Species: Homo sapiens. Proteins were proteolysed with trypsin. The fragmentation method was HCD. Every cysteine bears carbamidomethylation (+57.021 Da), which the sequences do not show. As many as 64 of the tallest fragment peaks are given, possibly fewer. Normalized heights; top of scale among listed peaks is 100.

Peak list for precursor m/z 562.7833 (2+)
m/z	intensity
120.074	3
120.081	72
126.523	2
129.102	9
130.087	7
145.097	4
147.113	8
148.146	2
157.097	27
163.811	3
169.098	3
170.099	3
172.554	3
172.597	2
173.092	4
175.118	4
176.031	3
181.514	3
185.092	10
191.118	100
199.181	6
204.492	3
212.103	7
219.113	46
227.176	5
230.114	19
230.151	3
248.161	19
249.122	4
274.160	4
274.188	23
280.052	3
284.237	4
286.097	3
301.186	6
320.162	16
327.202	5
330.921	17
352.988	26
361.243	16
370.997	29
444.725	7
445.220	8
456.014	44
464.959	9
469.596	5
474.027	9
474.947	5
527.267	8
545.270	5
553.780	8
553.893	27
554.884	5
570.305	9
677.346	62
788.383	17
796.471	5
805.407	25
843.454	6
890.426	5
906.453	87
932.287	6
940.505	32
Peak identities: {"a2+": 191.118, "y8+": 906.453, "immonium F": 120.081, "y6+": 677.346, "b2+": 219.113, "y7+": 805.407, "int(TQ)": 230.114, "y2+": 248.161, "y7-NH3+": 788.383, "y3+": 361.243, "b3+": 320.162, "y1-H2O+": 129.102, "y1+": 147.113, "precursor-H2O++": 553.780, "y8-NH3++": 445.220, "y9++": 527.267, "y1-NH3+": 130.087, "int(TQ-H2O)": 212.103, "y8-H2O++": 444.725, "int(FT)": 249.122, "y2-H2O+": 230.151}
Rank 1: AFTQNSDLTK - 99%
Modifications: none; Elemental formula: C48H77N13O18; Monoisotopic mass: 1123.5510 Da; Intensity explained: 59%; Order not fixed by the main ion series: N5-D7